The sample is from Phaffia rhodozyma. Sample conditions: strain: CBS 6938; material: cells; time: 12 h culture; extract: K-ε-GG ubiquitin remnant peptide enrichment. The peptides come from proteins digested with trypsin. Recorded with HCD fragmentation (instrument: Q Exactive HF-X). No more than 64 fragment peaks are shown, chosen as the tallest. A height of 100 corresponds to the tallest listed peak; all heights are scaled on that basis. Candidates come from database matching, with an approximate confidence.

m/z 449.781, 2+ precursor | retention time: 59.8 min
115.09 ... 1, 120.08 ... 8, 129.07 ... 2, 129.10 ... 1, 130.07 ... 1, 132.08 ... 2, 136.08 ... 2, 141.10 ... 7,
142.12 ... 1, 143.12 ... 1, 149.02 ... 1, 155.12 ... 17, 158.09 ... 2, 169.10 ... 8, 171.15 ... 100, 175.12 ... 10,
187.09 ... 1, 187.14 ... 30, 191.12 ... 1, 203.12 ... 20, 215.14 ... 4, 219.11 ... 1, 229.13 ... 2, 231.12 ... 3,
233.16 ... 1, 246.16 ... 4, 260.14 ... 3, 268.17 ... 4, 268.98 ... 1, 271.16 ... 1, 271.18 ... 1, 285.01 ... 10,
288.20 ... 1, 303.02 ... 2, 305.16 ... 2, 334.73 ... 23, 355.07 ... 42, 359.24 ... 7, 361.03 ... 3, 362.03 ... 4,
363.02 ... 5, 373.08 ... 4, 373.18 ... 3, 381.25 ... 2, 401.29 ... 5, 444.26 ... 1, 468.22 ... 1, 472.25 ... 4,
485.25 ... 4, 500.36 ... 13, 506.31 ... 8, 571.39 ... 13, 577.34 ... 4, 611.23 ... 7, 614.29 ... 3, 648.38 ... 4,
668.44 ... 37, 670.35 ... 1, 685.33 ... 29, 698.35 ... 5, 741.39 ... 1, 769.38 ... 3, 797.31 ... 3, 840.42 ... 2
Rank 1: VMPAVIIR
Estimated probability: 99%
Close rivals: none close
Mods: none | Calculated monoisotopic mass: 897.5470 Da | Explained intensity: 27% | Bonds covered: 6 of 7 | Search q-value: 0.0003 | Species: Phaffia rhodozyma | Measured neutral mass: 897.547 Da
Fragment annotation:
668.44  y6
334.73  y6^2+
203.12  a2
571.39  y5
500.36  y4
175.12  y1
401.29  y3
268.17  PAV internal
231.12  b2
381.25  PAVI internal
158.09  y1-NH3
288.20  y2
271.18  y2-NH3